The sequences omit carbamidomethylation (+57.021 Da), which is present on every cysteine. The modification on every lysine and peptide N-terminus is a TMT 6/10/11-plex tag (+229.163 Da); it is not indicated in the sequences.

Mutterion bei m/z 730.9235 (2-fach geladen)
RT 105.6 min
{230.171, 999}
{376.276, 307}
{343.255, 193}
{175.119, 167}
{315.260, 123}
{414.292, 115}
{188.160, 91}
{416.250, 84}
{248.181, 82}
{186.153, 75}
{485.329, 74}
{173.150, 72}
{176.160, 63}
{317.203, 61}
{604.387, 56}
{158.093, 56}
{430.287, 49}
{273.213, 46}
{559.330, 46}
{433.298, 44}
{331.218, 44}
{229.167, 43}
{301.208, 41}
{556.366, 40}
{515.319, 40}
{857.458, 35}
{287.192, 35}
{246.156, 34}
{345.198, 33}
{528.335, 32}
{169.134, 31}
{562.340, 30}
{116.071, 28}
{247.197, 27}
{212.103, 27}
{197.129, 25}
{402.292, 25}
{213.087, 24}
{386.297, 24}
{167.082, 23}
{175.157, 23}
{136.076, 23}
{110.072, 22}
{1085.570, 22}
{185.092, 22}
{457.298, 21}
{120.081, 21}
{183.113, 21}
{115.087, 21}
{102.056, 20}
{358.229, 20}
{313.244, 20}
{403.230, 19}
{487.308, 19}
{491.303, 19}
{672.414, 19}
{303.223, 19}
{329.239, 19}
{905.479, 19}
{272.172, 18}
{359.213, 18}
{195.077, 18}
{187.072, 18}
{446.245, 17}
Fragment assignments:
376.276 y1
491.303 y2
604.387 y3
905.479 y6
343.255 b1
414.292 b2
485.329 b3
556.366 b4
857.458 b7
1085.570 b9
315.260 a1
386.297 a2
102.056 imm E
230.171 cleaved tag
Suggested sequence: LAAAGEDLDK (confidence 0.99)
Calculated mass: 1459.8288 Da; Intensity explained: 52%; Cleavages seen: 7 of 9; Residues whose order the peaks leave open: G5-D7

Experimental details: The material is from Emiliania huxleyi. The digesting enzyme was trypsin. Spectra were recorded on Q Exactive HF using HCD fragmentation.